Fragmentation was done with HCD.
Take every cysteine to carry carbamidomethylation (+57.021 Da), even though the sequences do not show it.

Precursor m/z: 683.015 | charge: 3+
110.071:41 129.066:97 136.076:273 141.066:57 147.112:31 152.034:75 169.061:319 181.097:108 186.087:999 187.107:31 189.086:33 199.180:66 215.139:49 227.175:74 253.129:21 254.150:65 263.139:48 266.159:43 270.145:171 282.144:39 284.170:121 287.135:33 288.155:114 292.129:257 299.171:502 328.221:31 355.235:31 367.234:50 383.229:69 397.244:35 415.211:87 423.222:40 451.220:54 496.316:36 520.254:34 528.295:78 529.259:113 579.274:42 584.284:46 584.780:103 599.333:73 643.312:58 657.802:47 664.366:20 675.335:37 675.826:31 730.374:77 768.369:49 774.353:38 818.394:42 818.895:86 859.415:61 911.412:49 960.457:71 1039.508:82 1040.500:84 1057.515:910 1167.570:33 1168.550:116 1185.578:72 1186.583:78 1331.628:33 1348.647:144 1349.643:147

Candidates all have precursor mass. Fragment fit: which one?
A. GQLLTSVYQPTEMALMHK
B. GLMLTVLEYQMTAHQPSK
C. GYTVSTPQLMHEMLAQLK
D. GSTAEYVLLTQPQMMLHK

Answer: A
Matching b and y ions: 15 for A, 1 for B, 1 for C and 3 for D.

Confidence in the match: 0.99
Explained peaks:
| m/z | ion |
|---|---|
| 147.112 | y1 |
| 284.170 | y2 |
| 415.211 | y3 |
| 528.295 | y4 |
| 599.333 | y5 |
| 730.374 | y6 |
| 859.415 | y7 |
| 960.457 | y8 |
| 1057.515 | y9 |
| 529.259 | y9++ |
| 1185.578 | y10 |
| 1348.647 | y11 |
| 818.394 | y14++ |
| 186.087 | b2 |
| 299.171 | b3 |
| 266.159 | y2-H2O |
| 1039.508 | y9-H2O |
| 520.254 | y9-H2O++ |
| 1167.570 | y10-H2O |
| 1168.550 | y10-NH3 |
| 584.284 | y10-H2O++ |
| 584.780 | y10-NH3++ |
| 169.061 | b2-NH3 |
| 282.144 | b3-NH3 |
| 187.107 | int SV |
| 189.086 | int TS |
| 199.180 | int LL-CO |
| 215.139 | int LT |
| 227.175 | int LL |
| 263.139 | int VY |
| 270.145 | int TSV-H2O |
| 288.155 | int TSV |
| 292.129 | int YQ |
| 328.221 | int LLT |
| 355.235 | int QLL |
| 451.220 | int TSVY |
| 643.312 | int PTEMAL |
| 110.071 | H immonium |
| 136.076 | Y immonium |
| 1186.583 | y10 13C |
| 1349.643 | y11 13C |